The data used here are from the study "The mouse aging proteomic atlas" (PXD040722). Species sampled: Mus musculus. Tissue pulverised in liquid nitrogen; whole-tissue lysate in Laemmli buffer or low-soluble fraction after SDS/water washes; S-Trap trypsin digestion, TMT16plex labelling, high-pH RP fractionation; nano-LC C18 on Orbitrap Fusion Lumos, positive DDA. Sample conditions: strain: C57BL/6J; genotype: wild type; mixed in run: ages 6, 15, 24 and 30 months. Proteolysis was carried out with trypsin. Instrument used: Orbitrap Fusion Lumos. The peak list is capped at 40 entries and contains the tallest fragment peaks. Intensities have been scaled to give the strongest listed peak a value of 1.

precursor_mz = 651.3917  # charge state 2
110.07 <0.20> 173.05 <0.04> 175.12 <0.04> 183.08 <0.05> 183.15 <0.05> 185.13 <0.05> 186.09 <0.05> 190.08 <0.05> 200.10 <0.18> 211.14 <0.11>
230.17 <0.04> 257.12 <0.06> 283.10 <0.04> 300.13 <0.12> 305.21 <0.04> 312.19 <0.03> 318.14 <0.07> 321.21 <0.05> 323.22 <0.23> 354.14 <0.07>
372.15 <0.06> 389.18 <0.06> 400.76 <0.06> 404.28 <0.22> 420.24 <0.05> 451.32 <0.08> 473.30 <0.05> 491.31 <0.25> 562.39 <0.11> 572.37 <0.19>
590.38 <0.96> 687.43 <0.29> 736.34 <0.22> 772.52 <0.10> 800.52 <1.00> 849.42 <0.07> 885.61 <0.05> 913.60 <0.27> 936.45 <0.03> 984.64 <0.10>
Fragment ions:
- y2, 190.08
- y3, 318.14
- y4, 389.18
- b1, 404.28
- b2, 491.31
- b3, 590.38
- b4, 687.43
- b5, 800.52
- b6, 913.60
- b7, 984.64
- y2-NH3, 173.05
- y3-H2O, 300.13
- y4-NH3, 372.15
- b2-H2O, 473.30
- b3-H2O, 572.37
- a3, 562.39
- a5, 772.52
- a6, 885.61
- int PL-CO, 183.15
- int IA, 185.13
- int QG, 186.09
- int AQ, 200.10
- int PL, 211.14
- int AQG, 257.12
- intact tag, 305.21
Possible peptides: {"[+304.2071]-VSVPLIAQGN": "99%"}
Monoisotopic mass: 1300.7675 Da
Bonds covered: 8 of 9
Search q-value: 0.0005
Source protein: Laminin subunit gamma-1 (Lamc1, P02468)
Position in protein: 602-611
Protein's organism: Mus musculus
Precursor neutral mass: 1300.769 Da
Termini: one end was not made by the enzyme
Order taken from the database: G9-N10